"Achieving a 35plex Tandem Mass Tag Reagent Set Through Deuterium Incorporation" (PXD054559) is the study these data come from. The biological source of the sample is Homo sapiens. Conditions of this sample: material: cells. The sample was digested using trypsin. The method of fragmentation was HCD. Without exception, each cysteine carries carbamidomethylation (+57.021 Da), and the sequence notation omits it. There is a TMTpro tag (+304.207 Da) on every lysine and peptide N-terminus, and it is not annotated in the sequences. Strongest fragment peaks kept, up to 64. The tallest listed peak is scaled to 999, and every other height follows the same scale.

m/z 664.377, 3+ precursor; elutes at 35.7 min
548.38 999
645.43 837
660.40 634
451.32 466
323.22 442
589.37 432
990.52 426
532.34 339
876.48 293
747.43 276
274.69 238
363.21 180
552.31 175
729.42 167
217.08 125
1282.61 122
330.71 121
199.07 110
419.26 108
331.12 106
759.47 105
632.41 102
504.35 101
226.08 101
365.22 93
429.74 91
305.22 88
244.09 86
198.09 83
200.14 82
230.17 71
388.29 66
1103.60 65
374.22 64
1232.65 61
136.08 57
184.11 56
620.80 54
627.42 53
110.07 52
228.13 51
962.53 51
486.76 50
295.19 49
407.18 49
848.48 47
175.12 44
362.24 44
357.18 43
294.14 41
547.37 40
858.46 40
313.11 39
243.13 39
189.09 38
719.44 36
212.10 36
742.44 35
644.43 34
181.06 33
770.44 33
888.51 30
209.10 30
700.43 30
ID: GGIGASENLENPPK (prob. 99%)
Formula: C74[13C]14H145N19[15N]4O28; Calculated mass: 1990.0980 Da; Explained intensity: 82%; Bonds covered: 13 of 13; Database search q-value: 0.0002; Observed mass: 1990.109 Da; Order not fixed by the main ion series: none
Matched peaks:
mz,ion
184.11,internal NP-28
189.09,internal SE-28
199.07,internal SE-18
200.14,internal NL-28
212.10,internal NP
217.08,internal SE
226.08,internal EN-18
228.13,internal NL
243.13,internal LE
244.09,internal EN
274.69,y2^2+
305.22,cleaved tag
313.11,internal SEN-18
323.22,y3^2+
331.12,internal SEN
357.18,internal ENL
362.24,b1
419.26,b2
451.32,y1
504.35,a3
532.34,b3
548.38,y2
589.37,b4
627.42,y3-18
632.41,a5
645.43,y3
660.40,b5
719.44,a6
729.42,b6-18
742.44,y4-17
747.43,b6
759.47,y4
848.48,a7
858.46,b7-18
876.48,b7
888.51,y5
962.53,a8
990.52,b8
1103.60,b9
1232.65,b10